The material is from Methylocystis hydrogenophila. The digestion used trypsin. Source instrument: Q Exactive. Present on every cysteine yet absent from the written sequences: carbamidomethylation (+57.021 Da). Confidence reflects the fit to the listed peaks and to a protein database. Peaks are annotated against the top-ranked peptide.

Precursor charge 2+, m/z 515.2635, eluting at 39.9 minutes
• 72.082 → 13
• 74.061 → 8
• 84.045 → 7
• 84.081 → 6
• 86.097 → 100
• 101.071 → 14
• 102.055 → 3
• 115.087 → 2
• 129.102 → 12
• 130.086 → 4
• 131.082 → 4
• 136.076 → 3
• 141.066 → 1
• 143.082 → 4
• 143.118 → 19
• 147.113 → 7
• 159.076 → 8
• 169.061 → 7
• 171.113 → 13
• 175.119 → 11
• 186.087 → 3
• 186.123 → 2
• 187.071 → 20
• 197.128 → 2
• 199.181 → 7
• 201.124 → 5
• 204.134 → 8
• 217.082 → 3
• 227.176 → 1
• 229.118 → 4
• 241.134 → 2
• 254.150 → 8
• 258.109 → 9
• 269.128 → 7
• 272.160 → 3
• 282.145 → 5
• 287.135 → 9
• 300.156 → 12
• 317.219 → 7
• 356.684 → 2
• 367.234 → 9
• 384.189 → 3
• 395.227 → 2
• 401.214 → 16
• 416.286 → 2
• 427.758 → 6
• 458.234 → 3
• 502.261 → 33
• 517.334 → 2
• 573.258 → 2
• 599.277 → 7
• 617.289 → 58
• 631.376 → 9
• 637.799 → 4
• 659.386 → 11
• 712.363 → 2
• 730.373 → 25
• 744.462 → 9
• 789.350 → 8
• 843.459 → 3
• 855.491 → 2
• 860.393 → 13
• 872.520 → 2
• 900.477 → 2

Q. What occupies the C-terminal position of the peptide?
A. Residue: arginine (R).

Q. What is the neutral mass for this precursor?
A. That works out to 1028.512 Da: (m/z − 1.00728) × 2.

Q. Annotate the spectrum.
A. {"y1 +R": 175.119, "y3 +PE": 401.214, "y4 +T": 502.261, "y5 +D": 617.289, "y6 +I": 730.373, "y7 +L": 843.459, "y8 +G": 900.477, "b2 +EG": 187.071, "b3 +L": 300.156, "y2-NH3": 287.135, "y3-NH3": 384.189, "y5-H2O": 599.277, "y6-H2O": 712.363, "y6-H2O^2+": 356.684, "b2-H2O": 169.061, "b3-H2O": 282.145, "b4-H2O": 395.227, "a1": 102.055, "a2": 159.076, "a3": 272.160, "int(GL-CO)": 143.118, "int(GL)": 171.113, "int(LI-CO)": 199.181, "int(ID-CO)": 201.124, "int(DT)": 217.082, "int(LI)": 227.176, "int(ID)": 229.118, "Imm-T": 74.061, "Imm-E-H2O": 84.045, "Imm-L/I": 86.097}

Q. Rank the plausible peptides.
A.
1. EGLIDTPER (0.99)
Apparently also in the isolation window: TGQINTVLGK (2+), giving y1 147.113, y2 204.134, y3 317.219, y4 416.286, y5 517.334, y6 631.376, y7 744.462, y8 872.520